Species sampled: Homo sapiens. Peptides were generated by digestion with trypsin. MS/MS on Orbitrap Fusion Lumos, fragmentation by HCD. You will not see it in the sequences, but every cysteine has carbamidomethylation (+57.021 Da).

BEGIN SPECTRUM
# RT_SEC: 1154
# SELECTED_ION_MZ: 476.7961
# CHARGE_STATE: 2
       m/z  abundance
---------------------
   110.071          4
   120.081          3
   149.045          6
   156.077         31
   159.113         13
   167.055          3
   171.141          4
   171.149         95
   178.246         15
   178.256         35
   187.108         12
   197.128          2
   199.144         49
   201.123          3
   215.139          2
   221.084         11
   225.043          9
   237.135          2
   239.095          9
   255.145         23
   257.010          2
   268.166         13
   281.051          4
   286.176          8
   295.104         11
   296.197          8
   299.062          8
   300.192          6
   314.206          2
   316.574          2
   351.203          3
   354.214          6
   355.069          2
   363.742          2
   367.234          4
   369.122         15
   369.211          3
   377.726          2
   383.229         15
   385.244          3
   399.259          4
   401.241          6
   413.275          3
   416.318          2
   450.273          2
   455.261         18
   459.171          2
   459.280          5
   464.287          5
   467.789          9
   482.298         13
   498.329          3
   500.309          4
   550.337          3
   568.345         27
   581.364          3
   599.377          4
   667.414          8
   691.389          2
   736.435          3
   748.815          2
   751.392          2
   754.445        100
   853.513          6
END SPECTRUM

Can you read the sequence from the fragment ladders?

In neutral form, the 2+ precursor at m/z 476.7961 has a mass of 951.578 Da.

y series, read from the C-terminus, beginning at water plus a proton (19.018):
y1 156.077: +137.059 = H
y2 255.145: +99.068 = V
y3 354.214: +99.069 = V
y4 455.261: +101.047 = T
y5 568.345: +113.084 = L/I
y6 667.414: +99.069 = V
y7 754.445: +87.031 = S
y8 853.513: +99.068 = V
From the last y ion to the intact peptide (MH+): 99.07 = V

b-ion series, N-terminus onward, starting at 1.007 (a proton):
b2 199.144: +198.137 = perhaps V + V
b3 286.176: +87.032 = S
b4 385.244: +99.068 = V
b5 498.329: +113.085 = L/I
b6 599.377: +101.048 = T
Delta (MH+ - H2O - last b): 335.20 = a gap that this step does not resolve

This spectrum was matched to VVSVLTVVH, which has a computed mass of 951.575 Da. The steps do not tell L from I, so the letters chosen there are not shown by the ladders.

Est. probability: 99%
Matched peaks: 110.07 is immonium H | 156.08 is y1 | 159.11 is int(VS-CO) | 171.15 is a2 | 187.11 is int(VS) | 197.13 is int(LT-H2O) | 199.14 is b2 | 201.12 is int(TV) | 215.14 is int(LT) | 237.14 is y2-H2O | 255.15 is y2 | 268.17 is b3-H2O | 286.18 is b3 | 296.20 is int(VLT-H2O) | 300.19 is int(SVL) | 314.21 is int(VLT) | 354.21 is y3 | 367.23 is b4-H2O | 377.73 is y7(2+) | 385.24 is b4 | 399.26 is int(VSVL) | 401.24 is int(SVLT) | 413.28 is int(VLTV) | 455.26 is y4 | 467.79 is prec-H2O(2+) | 498.33 is b5 | 550.34 is y5-H2O | 568.35 is y5 | 581.36 is b6-H2O | 599.38 is b6 | 667.41 is y6 | 736.44 is y7-H2O | 754.45 is y7 | 853.51 is y8